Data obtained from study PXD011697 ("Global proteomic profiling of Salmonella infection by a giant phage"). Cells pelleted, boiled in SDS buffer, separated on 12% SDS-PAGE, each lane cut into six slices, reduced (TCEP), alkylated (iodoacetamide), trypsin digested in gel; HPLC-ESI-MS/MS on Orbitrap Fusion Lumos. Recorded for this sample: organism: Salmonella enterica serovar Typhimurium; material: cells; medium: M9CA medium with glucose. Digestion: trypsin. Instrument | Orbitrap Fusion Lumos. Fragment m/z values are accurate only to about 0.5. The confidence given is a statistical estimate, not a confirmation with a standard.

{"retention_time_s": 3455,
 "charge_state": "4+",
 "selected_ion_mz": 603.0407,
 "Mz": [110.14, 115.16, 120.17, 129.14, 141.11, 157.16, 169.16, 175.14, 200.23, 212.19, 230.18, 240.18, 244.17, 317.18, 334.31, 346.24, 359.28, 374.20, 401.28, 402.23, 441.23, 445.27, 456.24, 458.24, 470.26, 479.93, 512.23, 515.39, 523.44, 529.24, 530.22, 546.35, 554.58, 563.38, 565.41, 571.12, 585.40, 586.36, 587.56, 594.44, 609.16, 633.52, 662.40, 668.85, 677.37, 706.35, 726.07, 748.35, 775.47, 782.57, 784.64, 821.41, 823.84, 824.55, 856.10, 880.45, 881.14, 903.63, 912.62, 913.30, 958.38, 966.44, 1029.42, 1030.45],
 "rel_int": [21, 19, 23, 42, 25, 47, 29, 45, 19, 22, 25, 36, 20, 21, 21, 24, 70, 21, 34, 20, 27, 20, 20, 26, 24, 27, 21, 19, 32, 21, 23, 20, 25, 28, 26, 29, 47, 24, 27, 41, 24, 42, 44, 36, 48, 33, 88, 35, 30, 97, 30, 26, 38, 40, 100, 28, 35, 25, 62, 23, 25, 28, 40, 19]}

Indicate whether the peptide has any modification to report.
Yes, the following: oxidation on M8 and carbamidomethylation on C17.

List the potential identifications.
VGSDNLLM(+15.99)INAHVAHDC(+57.02)TVGNR, probability 0.99

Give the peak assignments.
- H immonium, 110.14
- a2, 129.14
- b2 or y1-H2O, 157.16
- y1, 175.14
- b3, 244.17
- y3, 346.24
- b4, 359.28
- y4, 445.27
- b5-NH3, 456.24
- y8++, 479.93
- y9++, 515.39
- y5, 546.35
- y15+++, 571.12
- y11++, 633.52
- y12++, 668.85
- y6, 706.35
- y13++, 726.07
- y14++, 782.57
- y7, 821.41
- y15++, 856.10
- y16-H2O++, 903.63
- y16++, 912.62
- y8, 958.38
- y9, 1029.42
- y9 isotope, 1030.45

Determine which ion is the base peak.
The peak at m/z 856.10 is assigned to y15++, which represents the last 15 residues (MINAHVAHDCTVGNR), charge 2+.